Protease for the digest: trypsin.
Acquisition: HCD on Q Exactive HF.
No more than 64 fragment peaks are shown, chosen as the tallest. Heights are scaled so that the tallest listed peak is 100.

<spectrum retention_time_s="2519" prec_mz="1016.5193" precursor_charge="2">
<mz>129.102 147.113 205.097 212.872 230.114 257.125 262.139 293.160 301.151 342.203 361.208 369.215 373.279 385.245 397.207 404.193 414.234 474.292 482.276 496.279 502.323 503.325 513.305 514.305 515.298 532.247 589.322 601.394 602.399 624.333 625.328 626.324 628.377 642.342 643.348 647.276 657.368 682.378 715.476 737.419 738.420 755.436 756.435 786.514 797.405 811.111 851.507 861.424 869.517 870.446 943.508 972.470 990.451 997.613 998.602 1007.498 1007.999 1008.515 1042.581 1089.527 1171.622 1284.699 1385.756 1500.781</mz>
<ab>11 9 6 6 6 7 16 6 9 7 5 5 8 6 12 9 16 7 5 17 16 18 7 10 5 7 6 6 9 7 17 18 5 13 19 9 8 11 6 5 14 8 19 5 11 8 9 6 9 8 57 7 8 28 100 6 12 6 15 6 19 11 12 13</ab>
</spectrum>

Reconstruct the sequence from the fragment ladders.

Precursor neutral mass is 2031.024 Da (m/z 1016.5193, charge state 2+).

Starting from water plus a proton (19.018), the y series reads from the C-terminus:
y1 147.113: +128.095 = K
y2 262.139: +115.026 = D
y3 361.208: +99.069 = V
y4 474.292: +113.084 = L/I
y5 589.322: +115.030 = D
y 943.508: +354.186 = a gap, not read here
y 1042.581: +99.073 = V
y 1171.622: +129.041 = E
y 1284.699: +113.077 = L/I
y 1385.756: +101.057 = T
y 1500.781: +115.025 = D
Subtracting the last y ion from MH+: 531.25 = a gap, not read here

b ions read from the N-terminal end; the starting point is a proton (1.007):
b2 205.097: +204.090 = maybe F + G; order not shown
b4 404.193: +199.096 = maybe A + Q; order not shown
b5 532.247: +128.054 = Q
b6 647.276: +115.029 = D
b 990.451: +343.175 = a gap, not read here
b 1089.527: +99.076 = V

Putting the steps together: <204.090><199.096>QDTLEV<354.186>DLVDK. This is not a full sequence. Each L may be isoleucine.

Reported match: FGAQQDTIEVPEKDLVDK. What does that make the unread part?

FG weighs 204.090, for the gap of 204.090.
AQ weighs 199.096, for the gap of 199.096.
PEK weighs 354.190, for the gap of 354.186.
The peptide's calculated mass is 2031.016 Da.

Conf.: firm
Fragment matches:
y8	943.508
y10	1171.622
y2	262.139
y9	1042.581
y13	1500.781
precursor-NH3 2+	1007.999
y12	1385.756
PEKDLV internal	682.378
y11	1284.699
y1-H2O	129.102
b4	404.193
b6	647.276
y1	147.113
y15-NH3 2+	870.446
b9	990.451
b5	532.247
GAQ internal	257.125
y4	474.292
IEV internal	342.203
b10	1089.527
b2	205.097
y5	589.322
y3	361.208